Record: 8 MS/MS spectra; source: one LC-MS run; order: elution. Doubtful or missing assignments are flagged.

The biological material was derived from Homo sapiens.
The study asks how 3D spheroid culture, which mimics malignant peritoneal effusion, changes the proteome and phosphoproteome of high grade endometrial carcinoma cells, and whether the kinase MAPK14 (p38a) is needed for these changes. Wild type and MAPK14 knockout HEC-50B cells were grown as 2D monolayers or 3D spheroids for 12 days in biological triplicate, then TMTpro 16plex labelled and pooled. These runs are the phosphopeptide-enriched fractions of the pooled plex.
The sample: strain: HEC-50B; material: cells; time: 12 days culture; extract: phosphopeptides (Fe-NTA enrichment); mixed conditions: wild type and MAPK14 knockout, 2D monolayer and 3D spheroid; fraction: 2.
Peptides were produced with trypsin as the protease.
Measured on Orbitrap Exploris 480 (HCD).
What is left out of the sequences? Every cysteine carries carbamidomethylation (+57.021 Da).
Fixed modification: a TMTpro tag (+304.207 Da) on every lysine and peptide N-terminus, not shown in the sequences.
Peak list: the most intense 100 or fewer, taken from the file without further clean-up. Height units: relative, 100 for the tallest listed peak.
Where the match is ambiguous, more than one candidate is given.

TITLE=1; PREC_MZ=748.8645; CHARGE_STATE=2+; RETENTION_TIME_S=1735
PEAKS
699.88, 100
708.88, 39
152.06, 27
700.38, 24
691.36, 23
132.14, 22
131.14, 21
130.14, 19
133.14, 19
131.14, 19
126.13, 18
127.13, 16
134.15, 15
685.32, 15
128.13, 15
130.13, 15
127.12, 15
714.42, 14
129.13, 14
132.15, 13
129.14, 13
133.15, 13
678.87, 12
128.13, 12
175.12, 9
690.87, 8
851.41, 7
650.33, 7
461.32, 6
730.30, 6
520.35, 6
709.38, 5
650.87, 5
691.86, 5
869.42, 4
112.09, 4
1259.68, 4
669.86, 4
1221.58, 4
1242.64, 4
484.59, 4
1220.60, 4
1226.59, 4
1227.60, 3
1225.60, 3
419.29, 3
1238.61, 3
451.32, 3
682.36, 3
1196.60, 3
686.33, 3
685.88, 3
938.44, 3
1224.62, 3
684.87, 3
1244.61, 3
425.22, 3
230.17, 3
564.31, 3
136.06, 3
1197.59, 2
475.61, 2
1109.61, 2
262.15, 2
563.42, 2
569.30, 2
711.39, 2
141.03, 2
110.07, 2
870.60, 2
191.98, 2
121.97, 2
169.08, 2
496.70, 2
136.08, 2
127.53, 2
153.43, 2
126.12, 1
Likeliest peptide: RS[+79.9663]PSPYYSR [85%]; alternatively RSPS[+79.9663]PYYSR [15%]
Positional isomers that this scan does not fully resolve.
Backbone bonds with an ion: 6 of 8; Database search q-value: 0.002; Measured neutral mass: 1495.714 Da
Fragment matches (top candidate):
imm(R-NH3): 112.09
reporter: 126.12
reporter: 126.13
reporter: 127.12
reporter: 127.13
reporter: 128.13
reporter: 128.13
reporter: 129.13
reporter: 129.14
reporter: 130.13
reporter: 130.14
reporter: 131.14
reporter: 131.14
reporter: 132.14
reporter: 132.15
reporter: 133.14
reporter: 133.15
reporter: 134.15
imm(Y): 136.08
y1: 175.12
y2: 262.15
y3: 425.22
b1: 461.32
b7-H3PO4^2+: 569.30
y5: 685.32
parent-H3PO4^2+: 699.88
parent-H3PO4^2+ isotope: 700.38
b4-H3PO4: 714.42
y7-H2O: 851.41
y7: 869.42
y8-H3PO4: 938.44

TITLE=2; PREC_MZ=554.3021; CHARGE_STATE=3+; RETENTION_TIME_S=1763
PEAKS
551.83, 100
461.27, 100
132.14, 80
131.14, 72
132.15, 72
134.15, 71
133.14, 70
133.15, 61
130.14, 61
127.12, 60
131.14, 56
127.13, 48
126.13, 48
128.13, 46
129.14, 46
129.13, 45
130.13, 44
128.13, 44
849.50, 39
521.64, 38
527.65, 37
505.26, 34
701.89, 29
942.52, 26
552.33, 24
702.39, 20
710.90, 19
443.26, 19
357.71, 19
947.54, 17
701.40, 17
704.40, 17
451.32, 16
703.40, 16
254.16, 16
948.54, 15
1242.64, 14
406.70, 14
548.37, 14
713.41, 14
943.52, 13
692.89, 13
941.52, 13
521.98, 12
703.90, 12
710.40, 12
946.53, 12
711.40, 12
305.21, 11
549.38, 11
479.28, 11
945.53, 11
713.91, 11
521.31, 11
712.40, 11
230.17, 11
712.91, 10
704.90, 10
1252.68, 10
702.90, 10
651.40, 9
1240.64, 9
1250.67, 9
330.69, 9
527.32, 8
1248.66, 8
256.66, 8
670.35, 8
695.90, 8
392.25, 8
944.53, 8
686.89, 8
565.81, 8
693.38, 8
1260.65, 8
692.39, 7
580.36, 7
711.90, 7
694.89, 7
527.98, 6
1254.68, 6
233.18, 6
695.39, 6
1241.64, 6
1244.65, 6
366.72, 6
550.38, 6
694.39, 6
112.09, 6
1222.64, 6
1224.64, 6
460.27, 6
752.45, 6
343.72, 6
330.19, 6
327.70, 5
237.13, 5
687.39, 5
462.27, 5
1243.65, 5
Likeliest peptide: SS[+79.9663]PRPTAEK [99%]
Backbone bonds with an ion: 6 of 8; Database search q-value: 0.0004; Measured neutral mass: 1659.884 Da
Fragment matches:
imm(R-NH3): 112.09
reporter: 126.13
reporter: 127.12
reporter: 127.13
reporter: 128.13
reporter: 128.13
reporter: 129.13
reporter: 129.14
reporter: 130.13
reporter: 130.14
reporter: 131.14
reporter: 131.14
reporter: 132.14
reporter: 132.15
reporter: 133.14
reporter: 133.15
reporter: 134.15
intact tag: 305.21
b4-H3PO4^2+: 357.71
b1: 392.25
b4^2+: 406.70
y1: 451.32
b2-H3PO4: 461.27
b2-H3PO4 isotope: 462.27
parent-H3PO4^3+: 521.64
parent-H3PO4^3+ isotope: 521.98
y7^2+: 551.83
y7^2+ isotope: 552.33
y2: 580.36
y3: 651.40
y5: 849.50

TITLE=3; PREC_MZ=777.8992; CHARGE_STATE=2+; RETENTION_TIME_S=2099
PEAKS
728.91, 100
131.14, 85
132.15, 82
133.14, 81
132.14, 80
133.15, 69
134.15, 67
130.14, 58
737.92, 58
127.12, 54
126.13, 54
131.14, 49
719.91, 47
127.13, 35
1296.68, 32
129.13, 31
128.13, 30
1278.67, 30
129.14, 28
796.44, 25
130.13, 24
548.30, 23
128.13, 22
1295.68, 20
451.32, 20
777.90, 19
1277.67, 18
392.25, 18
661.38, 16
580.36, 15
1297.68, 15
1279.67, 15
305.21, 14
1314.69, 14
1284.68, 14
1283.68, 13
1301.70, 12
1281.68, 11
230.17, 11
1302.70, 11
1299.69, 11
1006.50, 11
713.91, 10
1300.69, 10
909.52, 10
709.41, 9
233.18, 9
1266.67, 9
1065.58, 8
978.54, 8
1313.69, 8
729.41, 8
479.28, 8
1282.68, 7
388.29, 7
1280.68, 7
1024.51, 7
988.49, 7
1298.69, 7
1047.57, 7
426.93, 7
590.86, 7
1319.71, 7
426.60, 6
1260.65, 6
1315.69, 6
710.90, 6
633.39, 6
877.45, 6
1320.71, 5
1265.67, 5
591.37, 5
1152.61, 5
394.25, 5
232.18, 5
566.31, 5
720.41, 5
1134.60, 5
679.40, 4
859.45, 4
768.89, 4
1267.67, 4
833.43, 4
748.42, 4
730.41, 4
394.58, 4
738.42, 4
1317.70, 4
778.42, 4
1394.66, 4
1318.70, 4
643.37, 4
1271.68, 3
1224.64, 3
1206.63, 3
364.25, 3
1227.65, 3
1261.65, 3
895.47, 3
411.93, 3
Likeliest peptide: SSS[+79.9663]ISEEK [95%]
Backbone bonds with an ion: 7 of 7; Measured neutral mass: 1553.784 Da
Fragment matches:
reporter: 126.13
reporter: 127.12
reporter: 127.13
reporter: 128.13
reporter: 128.13
reporter: 129.13
reporter: 129.14
reporter: 130.13
reporter: 130.14
reporter: 131.14
reporter: 131.14
reporter: 132.14
reporter: 132.15
reporter: 133.14
reporter: 133.15
reporter: 134.15
intact tag: 305.21
a1: 364.25
b1: 392.25
y1: 451.32
b2: 479.28
b3-H3PO4: 548.30
y2: 580.36
b4-H3PO4: 661.38
y3: 709.41
parent-H3PO4^2+: 728.91
parent-H3PO4^2+ isotope: 729.41
b5-H3PO4: 748.42
parent-H2O^2+: 768.89
parent^2+: 777.90
y4: 796.44
b6-H3PO4: 877.45
y5: 909.52
y6-H3PO4: 978.54
b7-H3PO4: 1006.50
y7-H3PO4: 1065.58

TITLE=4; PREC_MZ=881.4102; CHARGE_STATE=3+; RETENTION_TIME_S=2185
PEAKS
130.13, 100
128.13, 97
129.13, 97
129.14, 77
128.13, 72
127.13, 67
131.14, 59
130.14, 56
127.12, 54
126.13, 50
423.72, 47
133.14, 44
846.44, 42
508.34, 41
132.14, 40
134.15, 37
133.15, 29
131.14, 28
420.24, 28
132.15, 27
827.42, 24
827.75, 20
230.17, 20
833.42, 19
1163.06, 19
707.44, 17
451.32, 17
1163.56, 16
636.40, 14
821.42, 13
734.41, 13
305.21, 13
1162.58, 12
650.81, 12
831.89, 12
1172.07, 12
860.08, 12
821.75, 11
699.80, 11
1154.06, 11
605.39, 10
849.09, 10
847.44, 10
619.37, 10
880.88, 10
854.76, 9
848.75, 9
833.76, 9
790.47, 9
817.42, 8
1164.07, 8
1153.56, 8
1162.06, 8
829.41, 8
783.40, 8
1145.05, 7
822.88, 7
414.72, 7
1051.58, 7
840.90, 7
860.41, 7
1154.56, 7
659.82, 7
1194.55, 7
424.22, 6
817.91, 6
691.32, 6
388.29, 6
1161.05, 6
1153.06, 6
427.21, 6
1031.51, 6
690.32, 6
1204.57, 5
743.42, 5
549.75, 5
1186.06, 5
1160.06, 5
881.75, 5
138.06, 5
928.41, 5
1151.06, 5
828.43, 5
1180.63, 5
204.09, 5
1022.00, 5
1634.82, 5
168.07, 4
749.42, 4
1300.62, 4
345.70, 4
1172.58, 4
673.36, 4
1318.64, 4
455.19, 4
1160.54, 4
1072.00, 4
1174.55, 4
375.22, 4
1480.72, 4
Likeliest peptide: DGGRSS[+79.9663]PGGQDEGGFM[+15.9949]AQGK [95%]
Backbone bonds with an ion: 8 of 19; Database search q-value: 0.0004; Measured neutral mass: 2641.209 Da
Fragment matches:
reporter: 126.13
reporter: 127.12
reporter: 127.13
reporter: 128.13
reporter: 128.13
reporter: 129.13
reporter: 129.14
reporter: 130.13
reporter: 130.14
reporter: 131.14
reporter: 131.14
reporter: 132.14
reporter: 132.15
reporter: 133.14
reporter: 133.15
reporter: 134.15
intact tag: 305.21
b4^2+: 345.70
b1: 420.24
b6-H3PO4^2+: 423.72
b6-H3PO4^2+ isotope: 424.22
y1: 451.32
int(PGGQD): 455.19
y2: 508.34
b8^2+: 549.75
y3-NH3: 619.37
y3: 636.40
b11-H3PO4^2+: 650.81
b4-NH3: 673.36
b11^2+: 699.80
y4: 707.44
y5-CH4SO: 790.47
y14-H2O^2+: 840.90
b6-H3PO4: 846.44
b6-H3PO4 isotope: 847.44
parent-H3PO4^3+: 848.75
parent-H3PO4^3+ isotope: 849.09
parent-CH4SO^3+: 860.08
parent-CH4SO^3+ isotope: 860.41
y8-CH4SO: 1051.58
y9-CH4SO: 1180.63
b11-H3PO4: 1300.62
y14-CH4SO: 1634.82

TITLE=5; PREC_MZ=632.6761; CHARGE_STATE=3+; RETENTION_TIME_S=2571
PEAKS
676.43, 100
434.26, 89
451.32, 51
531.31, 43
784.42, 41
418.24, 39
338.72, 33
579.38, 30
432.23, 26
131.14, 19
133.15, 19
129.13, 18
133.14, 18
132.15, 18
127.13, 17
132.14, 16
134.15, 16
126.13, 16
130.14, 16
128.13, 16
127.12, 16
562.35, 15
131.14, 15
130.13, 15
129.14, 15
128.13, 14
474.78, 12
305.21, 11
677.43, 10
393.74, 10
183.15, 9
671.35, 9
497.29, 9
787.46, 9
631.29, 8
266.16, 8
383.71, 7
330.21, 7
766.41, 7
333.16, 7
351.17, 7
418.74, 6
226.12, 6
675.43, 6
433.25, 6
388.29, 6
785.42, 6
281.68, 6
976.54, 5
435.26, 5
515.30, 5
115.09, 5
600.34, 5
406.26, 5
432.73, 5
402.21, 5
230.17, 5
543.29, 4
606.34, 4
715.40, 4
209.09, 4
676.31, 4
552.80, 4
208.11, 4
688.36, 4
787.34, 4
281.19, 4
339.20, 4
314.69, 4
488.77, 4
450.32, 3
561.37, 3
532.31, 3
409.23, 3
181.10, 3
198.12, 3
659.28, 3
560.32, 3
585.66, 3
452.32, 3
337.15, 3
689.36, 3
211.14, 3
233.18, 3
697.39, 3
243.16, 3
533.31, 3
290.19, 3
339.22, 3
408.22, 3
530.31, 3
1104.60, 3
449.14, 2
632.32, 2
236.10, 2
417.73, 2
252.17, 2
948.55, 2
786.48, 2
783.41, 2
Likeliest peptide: EPPSS[+79.9663]PLQPQK [98%]
Backbone bonds with an ion: 6 of 10; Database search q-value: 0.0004; Measured neutral mass: 1895.006 Da
Fragment matches:
reporter: 126.13
reporter: 127.12
reporter: 127.13
reporter: 128.13
reporter: 128.13
reporter: 129.13
reporter: 129.14
reporter: 130.13
reporter: 130.14
reporter: 131.14
reporter: 131.14
reporter: 132.14
reporter: 132.15
reporter: 133.14
reporter: 133.15
reporter: 134.15
int(PL-CO): 183.15
int(QP-CO): 198.12
int(PL): 211.14
int(QP): 226.12
y2-NH3^2+: 281.68
y2^2+: 290.19
intact tag: 305.21
y3-NH3^2+: 330.21
y3^2+: 338.72
y3^2+ isotope: 339.22
a1: 406.26
b1: 434.26
b1 isotope: 435.26
int(PPSS[+79.9663]): 449.14
y1: 451.32
y1 isotope: 452.32
b2: 531.31
b2 isotope: 532.31
y2-H2O: 561.37
y2-NH3: 562.35
y2: 579.38
int(PPSS[+79.9663]PL): 659.28
y3: 676.43
y3 isotope: 677.43
b4-H2O: 697.39
b4: 715.40
b5-H3PO4: 784.42
b5-H3PO4 isotope: 785.42
y4-H2O: 786.48
y4-NH3: 787.46

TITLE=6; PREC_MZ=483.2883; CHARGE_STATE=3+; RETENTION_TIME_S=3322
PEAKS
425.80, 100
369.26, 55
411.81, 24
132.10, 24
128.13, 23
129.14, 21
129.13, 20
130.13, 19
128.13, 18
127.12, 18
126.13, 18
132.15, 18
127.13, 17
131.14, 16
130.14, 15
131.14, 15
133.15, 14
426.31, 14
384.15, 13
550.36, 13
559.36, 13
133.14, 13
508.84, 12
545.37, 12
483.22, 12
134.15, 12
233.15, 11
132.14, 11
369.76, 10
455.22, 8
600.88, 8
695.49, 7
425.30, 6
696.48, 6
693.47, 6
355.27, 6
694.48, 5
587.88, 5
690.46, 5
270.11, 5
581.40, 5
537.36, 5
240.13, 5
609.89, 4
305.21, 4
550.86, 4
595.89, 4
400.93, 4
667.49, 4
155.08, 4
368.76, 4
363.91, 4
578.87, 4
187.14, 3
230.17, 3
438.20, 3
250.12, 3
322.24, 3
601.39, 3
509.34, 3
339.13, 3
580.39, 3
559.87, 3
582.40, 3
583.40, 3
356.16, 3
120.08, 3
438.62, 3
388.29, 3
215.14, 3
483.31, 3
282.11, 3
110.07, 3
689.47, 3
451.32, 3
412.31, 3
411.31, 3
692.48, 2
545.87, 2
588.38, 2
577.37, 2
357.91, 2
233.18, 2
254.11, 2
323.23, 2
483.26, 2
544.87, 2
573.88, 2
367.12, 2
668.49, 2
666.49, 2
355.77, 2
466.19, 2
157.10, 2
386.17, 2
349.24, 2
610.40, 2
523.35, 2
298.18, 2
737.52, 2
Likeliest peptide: KLPS[+79.9663]TTL [90%]
Backbone bonds with an ion: 3 of 6; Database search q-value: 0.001; Measured neutral mass: 1446.843 Da
Fragment matches:
reporter: 126.13
reporter: 127.12
reporter: 127.13
reporter: 128.13
reporter: 128.13
reporter: 129.13
reporter: 129.14
reporter: 130.13
reporter: 130.14
reporter: 131.14
reporter: 131.14
reporter: 132.14
reporter: 132.15
reporter: 133.14
reporter: 133.15
reporter: 134.15
y2-H2O: 215.14
y2: 233.15
intact tag: 305.21
b1^2+: 369.26
b1^2+ isotope: 369.76
b2^2+: 425.80
b2^2+ isotope: 426.31
b4-H3PO4^2+: 508.84
b4-H3PO4^2+ isotope: 509.34
b5-H3PO4^2+: 559.36
b5-H3PO4^2+ isotope: 559.87
b6-H3PO4^2+: 609.89
b6-H3PO4^2+ isotope: 610.40
b1: 737.52

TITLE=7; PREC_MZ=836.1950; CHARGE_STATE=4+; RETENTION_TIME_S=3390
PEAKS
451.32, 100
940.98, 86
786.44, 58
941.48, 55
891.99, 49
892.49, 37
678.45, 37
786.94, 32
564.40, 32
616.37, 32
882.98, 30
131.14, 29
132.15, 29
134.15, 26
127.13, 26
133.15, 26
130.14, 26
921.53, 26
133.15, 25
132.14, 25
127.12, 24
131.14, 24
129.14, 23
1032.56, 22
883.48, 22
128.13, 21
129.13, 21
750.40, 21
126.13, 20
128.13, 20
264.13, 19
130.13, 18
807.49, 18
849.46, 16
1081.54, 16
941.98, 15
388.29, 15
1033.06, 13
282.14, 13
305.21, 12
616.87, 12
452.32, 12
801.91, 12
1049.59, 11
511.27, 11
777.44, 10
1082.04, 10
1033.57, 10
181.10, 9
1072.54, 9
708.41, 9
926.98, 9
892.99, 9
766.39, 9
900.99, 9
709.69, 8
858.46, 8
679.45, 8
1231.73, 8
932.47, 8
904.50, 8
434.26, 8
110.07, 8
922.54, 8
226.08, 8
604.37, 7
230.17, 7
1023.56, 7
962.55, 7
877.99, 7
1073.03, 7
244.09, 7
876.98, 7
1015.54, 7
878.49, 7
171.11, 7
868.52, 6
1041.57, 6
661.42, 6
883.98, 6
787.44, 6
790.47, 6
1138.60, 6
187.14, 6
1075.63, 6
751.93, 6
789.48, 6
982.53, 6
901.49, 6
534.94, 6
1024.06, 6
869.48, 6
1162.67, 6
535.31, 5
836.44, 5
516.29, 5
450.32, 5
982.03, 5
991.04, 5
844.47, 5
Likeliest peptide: ETSQVILRPSSS[+79.9663]PNPTTIQNENLK [95%]
Backbone bonds with an ion: 17 of 23; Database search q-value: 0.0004; Measured neutral mass: 3340.751 Da
Fragment matches:
reporter: 126.13
reporter: 127.12
reporter: 127.13
reporter: 128.13
reporter: 128.13
reporter: 129.13
reporter: 129.14
reporter: 130.13
reporter: 130.14
reporter: 131.14
reporter: 131.14
reporter: 132.14
reporter: 132.15
reporter: 133.15
reporter: 133.15
reporter: 134.15
int(NE-H2O): 226.08
int(NE): 244.09
intact tag: 305.21
b1: 434.26
y1: 451.32
y1 isotope: 452.32
y6-H2O^2+: 516.29
b2: 535.31
y2: 564.40
b8^2+: 616.37
b8^2+ isotope: 616.87
y3-NH3: 661.42
y3: 678.45
y3 isotope: 679.45
b10^2+: 708.41
b4: 750.40
b11^2+: 751.93
b12-H3PO4^2+: 786.44
b12-H3PO4^2+ isotope: 786.94
b12-H3PO4^2+ 2nd isotope: 787.44
y4-H2O: 789.48
y4-NH3: 790.47
y4: 807.49
b5: 849.46
b14-H3PO4^2+: 891.99
b14-H3PO4^2+ isotope: 892.49
b14-H3PO4^2+ 2nd isotope: 892.99
y5-NH3: 904.50
y5: 921.53
y5 isotope: 922.54
b14-NH3^2+: 932.47
b14^2+: 940.98
b14^2+ isotope: 941.48
b14^2+ 2nd isotope: 941.98
b6: 962.55
b16-H3PO4^2+: 991.04
y6-NH3: 1032.56
y6-NH3 isotope: 1033.57
b17-H3PO4^2+: 1041.57
y6: 1049.59
b7: 1075.63
b17-H2O^2+: 1081.54
b17-H2O^2+ isotope: 1082.04
y7: 1162.67
b8: 1231.73

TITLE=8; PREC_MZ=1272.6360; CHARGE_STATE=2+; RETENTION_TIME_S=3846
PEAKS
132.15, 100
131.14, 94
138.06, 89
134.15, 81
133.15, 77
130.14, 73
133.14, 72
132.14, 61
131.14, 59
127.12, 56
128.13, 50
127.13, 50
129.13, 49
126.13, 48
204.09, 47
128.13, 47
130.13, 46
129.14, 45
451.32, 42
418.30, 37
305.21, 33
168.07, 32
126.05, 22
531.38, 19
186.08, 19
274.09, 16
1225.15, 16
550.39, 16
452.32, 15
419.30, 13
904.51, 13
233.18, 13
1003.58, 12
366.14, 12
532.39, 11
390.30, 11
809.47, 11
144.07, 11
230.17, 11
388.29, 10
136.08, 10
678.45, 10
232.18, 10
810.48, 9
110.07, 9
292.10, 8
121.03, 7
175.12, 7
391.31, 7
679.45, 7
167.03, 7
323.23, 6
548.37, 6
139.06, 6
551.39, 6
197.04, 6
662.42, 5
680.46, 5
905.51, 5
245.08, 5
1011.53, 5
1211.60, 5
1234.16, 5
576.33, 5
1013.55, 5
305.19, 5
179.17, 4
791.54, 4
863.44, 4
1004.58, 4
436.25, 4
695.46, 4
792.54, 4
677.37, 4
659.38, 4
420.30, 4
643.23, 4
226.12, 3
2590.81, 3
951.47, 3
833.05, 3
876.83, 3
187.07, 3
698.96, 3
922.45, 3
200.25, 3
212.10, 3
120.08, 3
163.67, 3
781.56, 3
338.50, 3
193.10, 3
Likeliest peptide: IIYDSDSESEET[+79.9663]LQVK [35%]; alternatively IIYDSDS[+79.9663]ESEETLQVK [30%]; alternatively IIYDSDSES[+79.9663]EETLQVK [30%]
Positional isomers that this scan does not fully resolve.
Measured neutral mass: 2543.257 Da
Fragment matches (top candidate):
reporter: 126.13
reporter: 127.12
reporter: 127.13
reporter: 128.13
reporter: 128.13
reporter: 129.13
reporter: 129.14
reporter: 130.13
reporter: 130.14
reporter: 131.14
reporter: 131.14
reporter: 132.14
reporter: 132.15
reporter: 133.14
reporter: 133.15
reporter: 134.15
imm(Y): 136.08
intact tag: 305.21
a1: 390.30
b1: 418.30
b1 isotope: 419.30
b1 2nd isotope: 420.30
y1: 451.32
y1 isotope: 452.32
b2: 531.38
b2 isotope: 532.39
y2: 550.39
y2 isotope: 551.39
y3: 678.45
y3 isotope: 679.45
y3 2nd isotope: 680.46
b4: 809.47
b4 isotope: 810.48
b6: 1011.53